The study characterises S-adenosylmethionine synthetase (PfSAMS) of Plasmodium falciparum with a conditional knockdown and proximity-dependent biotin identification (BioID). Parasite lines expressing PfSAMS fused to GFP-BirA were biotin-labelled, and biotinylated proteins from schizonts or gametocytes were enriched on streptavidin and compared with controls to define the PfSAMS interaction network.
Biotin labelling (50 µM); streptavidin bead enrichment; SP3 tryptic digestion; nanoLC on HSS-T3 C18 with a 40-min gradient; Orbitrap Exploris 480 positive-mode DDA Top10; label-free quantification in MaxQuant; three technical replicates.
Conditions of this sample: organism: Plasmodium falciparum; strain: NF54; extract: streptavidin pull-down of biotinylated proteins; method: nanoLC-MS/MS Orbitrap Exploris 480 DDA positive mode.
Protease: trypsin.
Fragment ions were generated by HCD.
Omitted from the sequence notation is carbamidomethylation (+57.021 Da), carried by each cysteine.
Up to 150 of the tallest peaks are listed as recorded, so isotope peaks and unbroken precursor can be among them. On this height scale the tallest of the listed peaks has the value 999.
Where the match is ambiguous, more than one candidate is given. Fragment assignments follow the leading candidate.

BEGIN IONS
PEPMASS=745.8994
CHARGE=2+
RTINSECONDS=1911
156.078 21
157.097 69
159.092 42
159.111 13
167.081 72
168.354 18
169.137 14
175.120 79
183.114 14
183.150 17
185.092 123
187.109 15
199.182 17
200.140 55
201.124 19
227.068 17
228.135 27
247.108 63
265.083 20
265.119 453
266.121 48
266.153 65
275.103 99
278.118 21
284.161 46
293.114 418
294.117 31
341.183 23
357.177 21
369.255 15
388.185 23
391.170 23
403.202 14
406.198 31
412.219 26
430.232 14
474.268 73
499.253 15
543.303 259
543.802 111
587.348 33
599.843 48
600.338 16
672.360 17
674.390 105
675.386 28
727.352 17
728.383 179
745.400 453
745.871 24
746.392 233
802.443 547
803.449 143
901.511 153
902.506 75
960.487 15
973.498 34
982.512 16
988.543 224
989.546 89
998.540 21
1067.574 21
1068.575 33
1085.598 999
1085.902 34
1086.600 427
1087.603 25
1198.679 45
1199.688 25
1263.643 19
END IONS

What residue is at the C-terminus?
Arginine, R.

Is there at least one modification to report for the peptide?
No reportable modification.

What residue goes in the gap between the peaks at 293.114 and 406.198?
The peaks are 113.084 apart, matching leucine or isoleucine (L/I) with residue mass 113.084.

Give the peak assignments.
175.120 y1, 474.268 y4, 587.348 y5, 674.390 y6, 802.443 y8, 901.511 y9, 988.543 y10, 1085.598 y11, 543.303 y11(2+), 1198.679 y12, 599.843 y12(2+), 293.114 b2, 406.198 b3, 1068.575 y11-17, 275.103 b2-18, 388.185 b3-18, 265.119 a2, 157.097 int. VG, 167.081 int. PS-18, 183.114 int. SI-18, 185.092 int. PS, 187.109 int. SV, 201.124 int. SI, 228.135 int. VGA, 266.153 int. PSV-18, 284.161 int. PSV, 341.183 int. PSVG, 412.219 int. PSVGA, 499.253 int. PSVGAS, 266.121 a2 M+1, 294.117 b2 M+1, 543.802 y11(2+) M+1, 803.449 y8 M+1, 989.546 y10 M+1, 1086.600 y11 M+1, 1087.603 y11 M+2, 1199.688 y12 M+1

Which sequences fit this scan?
- EYLPSVGASIGIER (99%)

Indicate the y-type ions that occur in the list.
y1, y4, y5, y6, y8, y9, y10, y11 and y12.

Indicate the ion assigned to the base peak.
m/z 1085.598 represents y11, namely the last 11 residues (PSVGASIGIER), charge 1+.

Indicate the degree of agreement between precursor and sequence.
Expected m/z 745.8961; deviation +4.4 ppm.